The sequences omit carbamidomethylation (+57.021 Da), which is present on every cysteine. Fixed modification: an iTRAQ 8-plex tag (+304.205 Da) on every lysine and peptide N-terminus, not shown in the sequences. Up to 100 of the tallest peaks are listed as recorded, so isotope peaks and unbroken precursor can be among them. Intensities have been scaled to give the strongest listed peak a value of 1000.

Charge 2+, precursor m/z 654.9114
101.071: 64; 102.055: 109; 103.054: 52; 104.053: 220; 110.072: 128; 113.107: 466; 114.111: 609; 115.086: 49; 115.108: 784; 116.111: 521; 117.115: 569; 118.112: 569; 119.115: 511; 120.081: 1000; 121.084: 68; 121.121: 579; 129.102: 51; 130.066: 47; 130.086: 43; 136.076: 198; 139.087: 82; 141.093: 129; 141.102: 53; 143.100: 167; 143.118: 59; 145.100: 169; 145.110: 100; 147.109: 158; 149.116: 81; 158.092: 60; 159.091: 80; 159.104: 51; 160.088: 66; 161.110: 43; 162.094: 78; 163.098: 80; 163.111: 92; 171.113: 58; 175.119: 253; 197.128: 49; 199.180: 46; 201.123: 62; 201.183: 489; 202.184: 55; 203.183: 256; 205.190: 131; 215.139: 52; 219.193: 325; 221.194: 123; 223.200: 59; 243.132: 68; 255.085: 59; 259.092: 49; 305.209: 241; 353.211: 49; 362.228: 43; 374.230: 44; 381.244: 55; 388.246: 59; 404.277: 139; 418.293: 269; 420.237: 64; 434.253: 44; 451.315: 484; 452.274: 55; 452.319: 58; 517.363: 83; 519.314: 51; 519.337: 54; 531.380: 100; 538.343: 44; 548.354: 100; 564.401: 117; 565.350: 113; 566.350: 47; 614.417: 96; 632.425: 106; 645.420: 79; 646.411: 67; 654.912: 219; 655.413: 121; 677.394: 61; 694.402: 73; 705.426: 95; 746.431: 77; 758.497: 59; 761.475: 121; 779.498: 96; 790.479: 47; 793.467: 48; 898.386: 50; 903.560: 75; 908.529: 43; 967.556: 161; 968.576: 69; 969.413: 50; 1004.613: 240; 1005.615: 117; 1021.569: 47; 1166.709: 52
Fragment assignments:
y1: 175.119
y4: 548.354
y5: 677.394
y6: 790.479
y7: 903.560
b2: 519.337
b3: 632.425
b4: 761.475
b5: 908.529
y1-NH3: 158.092
b3-H2O: 614.417
p-NH3(2+): 646.411
p(2+): 654.912
immonium E: 102.055
whole tag: 305.209
tag reporter: 113.107
tag reporter: 114.111
tag reporter: 115.108
tag reporter: 116.111
tag reporter: 117.115
tag reporter: 118.112
tag reporter: 119.115
tag reporter: 121.121
p(2+) 13C: 655.413
Peptide call: TLIEFLLR, 0.90
Modified residues: only the fixed ones; Elemental formula: C55[13C]7H105N14[15N]O15; Theoretical neutral mass: 1307.8120 Da; Error: -2.8 ppm; Backbone bonds with an ion: 6 of 7; Source protein: Cytosol aminopeptidase (LAP3, P28838); Protein positions: 506-513; Species: Homo sapiens

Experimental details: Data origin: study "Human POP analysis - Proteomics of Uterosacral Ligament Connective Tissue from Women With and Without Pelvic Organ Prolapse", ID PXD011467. The origin of the sample is Homo sapiens. Recorded for this sample: material: uterosacral ligament connective tissue. Peptides were produced with trypsin as the protease. Run on Q Exactive.